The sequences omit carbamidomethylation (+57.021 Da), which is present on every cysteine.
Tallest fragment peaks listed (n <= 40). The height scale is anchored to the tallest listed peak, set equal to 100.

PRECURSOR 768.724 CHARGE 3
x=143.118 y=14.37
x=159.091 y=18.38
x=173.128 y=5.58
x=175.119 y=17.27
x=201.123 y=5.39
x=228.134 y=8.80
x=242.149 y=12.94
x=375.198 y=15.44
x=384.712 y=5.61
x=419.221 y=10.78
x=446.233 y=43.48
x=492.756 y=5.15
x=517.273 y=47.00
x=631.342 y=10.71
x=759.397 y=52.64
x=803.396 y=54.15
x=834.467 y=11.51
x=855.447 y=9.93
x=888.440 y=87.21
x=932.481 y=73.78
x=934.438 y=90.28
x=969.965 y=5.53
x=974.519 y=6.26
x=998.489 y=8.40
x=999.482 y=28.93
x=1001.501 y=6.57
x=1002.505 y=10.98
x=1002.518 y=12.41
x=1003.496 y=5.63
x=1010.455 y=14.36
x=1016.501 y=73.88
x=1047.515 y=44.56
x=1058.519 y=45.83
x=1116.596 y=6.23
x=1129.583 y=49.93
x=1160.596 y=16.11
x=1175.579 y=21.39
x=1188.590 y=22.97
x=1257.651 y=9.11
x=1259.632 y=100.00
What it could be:
#1 LK(me)SMEAEMIQLQEELAAAER (confidence 0.55)
#2 LKSMEAE(me)MIQLQEELAAAER (confidence 0.15)
#3 LKSME(me)AEMIQLQEELAAAER (confidence 0.15)
The doubt is over which residue is modified.
Organism: Homo sapiens
Peak labels, taking the likeliest candidate:
x=143.118 y=14.37 (none)
x=159.091 y=18.38 (none)
x=173.128 y=5.58 (none)
x=175.119 y=17.27 (y1)
x=201.123 y=5.39 (none)
x=228.134 y=8.80 (none)
x=242.149 y=12.94 (internal-IQ)
x=375.198 y=15.44 (y3)
x=384.712 y=5.61 (none)
x=419.221 y=10.78 (none)
x=446.233 y=43.48 (y4)
x=492.756 y=5.15 (none)
x=517.273 y=47.00 (y5)
x=631.342 y=10.71 (none)
x=759.397 y=52.64 (y7)
x=803.396 y=54.15 (b7)
x=834.467 y=11.51 (none)
x=855.447 y=9.93 (none)
x=888.440 y=87.21 (y8)
x=932.481 y=73.78 (none)
x=934.438 y=90.28 (b8)
x=969.965 y=5.53 (none)
x=974.519 y=6.26 (none)
x=998.489 y=8.40 (y9-H2O)
x=999.482 y=28.93 (y9-NH3)
x=1001.501 y=6.57 (none)
x=1002.505 y=10.98 (none)
x=1002.518 y=12.41 (none)
x=1003.496 y=5.63 (none)
x=1010.455 y=14.36 (none)
x=1016.501 y=73.88 (y9)
x=1047.515 y=44.56 (b9)
x=1058.519 y=45.83 (none)
x=1116.596 y=6.23 (none)
x=1129.583 y=49.93 (y10)
x=1160.596 y=16.11 (none)
x=1175.579 y=21.39 (b10)
x=1188.590 y=22.97 (none)
x=1257.651 y=9.11 (y11)
x=1259.632 y=100.00 (none)

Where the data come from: Organism of origin: Homo sapiens. Sample conditions: material: kidney glomeruli (laser-microdissected, FFPE biopsy); clinical group: membranous nephropathy. Protease used: trypsin. Data acquired on Q Exactive.